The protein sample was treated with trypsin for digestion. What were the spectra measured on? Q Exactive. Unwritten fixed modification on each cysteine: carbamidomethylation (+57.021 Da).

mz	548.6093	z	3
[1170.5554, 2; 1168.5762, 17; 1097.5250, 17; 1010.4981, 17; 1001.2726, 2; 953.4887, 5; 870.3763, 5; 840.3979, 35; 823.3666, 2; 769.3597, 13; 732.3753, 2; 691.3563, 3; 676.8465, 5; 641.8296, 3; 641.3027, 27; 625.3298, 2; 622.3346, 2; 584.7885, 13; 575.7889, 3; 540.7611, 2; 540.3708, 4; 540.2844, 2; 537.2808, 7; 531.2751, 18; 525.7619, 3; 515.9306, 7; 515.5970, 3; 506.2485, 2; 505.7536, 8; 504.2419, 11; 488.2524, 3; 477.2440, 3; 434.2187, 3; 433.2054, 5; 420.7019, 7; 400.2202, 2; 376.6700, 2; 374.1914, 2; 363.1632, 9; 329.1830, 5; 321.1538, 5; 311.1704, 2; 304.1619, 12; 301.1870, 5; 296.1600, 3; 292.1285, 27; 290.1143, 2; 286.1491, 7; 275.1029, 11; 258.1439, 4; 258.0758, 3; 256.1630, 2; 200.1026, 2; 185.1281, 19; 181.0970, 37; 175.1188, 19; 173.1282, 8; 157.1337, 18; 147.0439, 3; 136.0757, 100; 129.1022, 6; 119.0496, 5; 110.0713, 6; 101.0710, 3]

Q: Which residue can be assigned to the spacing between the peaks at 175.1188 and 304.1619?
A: The gap is 129.0431, which matches glutamate (E), residue mass 129.0426.

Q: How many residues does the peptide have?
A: Its length is 15 residues.

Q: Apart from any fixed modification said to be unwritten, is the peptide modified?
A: No modifications to list.

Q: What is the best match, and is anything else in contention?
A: YQALASGIAQHAEER
Match confidence: 0.99

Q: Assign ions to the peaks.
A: 101.0710 (Imm-Q), 110.0713 (Imm-H), 136.0757 (Imm-Y), 157.1337 (int AL-CO), 175.1188 (y1), 185.1281 (int AL), 200.1026 (int QA), 258.1439 (int SGI), 275.1029 (b2-NH3), 286.1491 (y2-H2O), 292.1285 (b2), 304.1619 (y2), 321.1538 (y5^2), 329.1830 (int LASG), 363.1632 (b3), 376.6700 (y6-NH3^2), 420.7019 (y7^2), 433.2054 (y3), 477.2440 (y8^2), 504.2419 (y4), 505.7536 (y9^2), 540.7611 (y10-NH3^2), 575.7889 (y11-H2O^2), 584.7885 (y11^2), 641.3027 (y5), 676.8465 (y13^2), 732.3753 (y14-NH3^2), 769.3597 (y6), 823.3666 (y7-NH3), 840.3979 (y7), 953.4887 (y8), 1010.4981 (y9), 1097.5250 (y10), 1168.5762 (y11)

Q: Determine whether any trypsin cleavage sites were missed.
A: It has none.

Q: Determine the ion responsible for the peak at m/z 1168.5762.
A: What appears at m/z 1168.5762 is y11, namely the last 11 residues (ASGIAQHAEER), charge 1+.